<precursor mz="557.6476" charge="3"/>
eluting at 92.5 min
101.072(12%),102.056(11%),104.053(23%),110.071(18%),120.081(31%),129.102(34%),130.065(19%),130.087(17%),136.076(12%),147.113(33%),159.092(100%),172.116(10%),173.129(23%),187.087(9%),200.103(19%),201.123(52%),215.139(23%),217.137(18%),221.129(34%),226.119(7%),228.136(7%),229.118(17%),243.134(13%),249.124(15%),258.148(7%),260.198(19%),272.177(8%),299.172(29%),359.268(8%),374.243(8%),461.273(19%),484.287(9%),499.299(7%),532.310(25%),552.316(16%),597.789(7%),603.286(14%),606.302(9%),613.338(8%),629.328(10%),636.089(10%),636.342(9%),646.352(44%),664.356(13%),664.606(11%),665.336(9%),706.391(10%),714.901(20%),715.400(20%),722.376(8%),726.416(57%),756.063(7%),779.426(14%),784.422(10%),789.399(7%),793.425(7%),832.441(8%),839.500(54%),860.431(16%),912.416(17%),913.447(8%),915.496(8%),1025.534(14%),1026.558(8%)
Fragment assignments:
* 102.06 = imm E
* 129.10 = y(1)-H2O
* 130.09 = y(1)-NH3
* 147.11 = y(1)
* 159.09 = imm W
* 201.12 = int. DL-CO
* 215.14 = a(2)
* 228.14 = int. NL
* 229.12 = int. DL
* 243.13 = b(2)
* 258.15 = y(5)-NH3++
* 260.20 = y(2)
* 374.24 = y(3)
* 461.27 = y(4)
* 484.29 = int. IRVD
* 532.31 = y(5)
* 629.33 = y(6)-NH3
* 646.35 = y(6)
* 706.39 = y(12)-NH3++
* 714.90 = y(12)++
* 715.40 = y(12)++ isotope
* 726.42 = b(6)
* 779.43 = y(13)++
* 839.50 = b(7)
Candidates, best first:
1. LEIRVDLWNASNLK (very strong, 99%)
Molecular formula: C75H123N21O22 | Monoisotopic mass: 1669.9152 Da | Precursor mass error: +3.5 ppm | Bonds covered: 10 of 13 | Observed mass: 1669.921 Da

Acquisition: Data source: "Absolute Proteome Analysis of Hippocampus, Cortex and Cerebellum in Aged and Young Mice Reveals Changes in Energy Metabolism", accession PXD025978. The sample was sourced from Mus musculus. Experimental condition: strain: C57BL/10J; extract: SDS lysate, MED FASP LysC and trypsin digest. The proteins were cleaved with trypsin. The peptide ions were fragmented by HCD; the mass spectrometer was Q Exactive HF.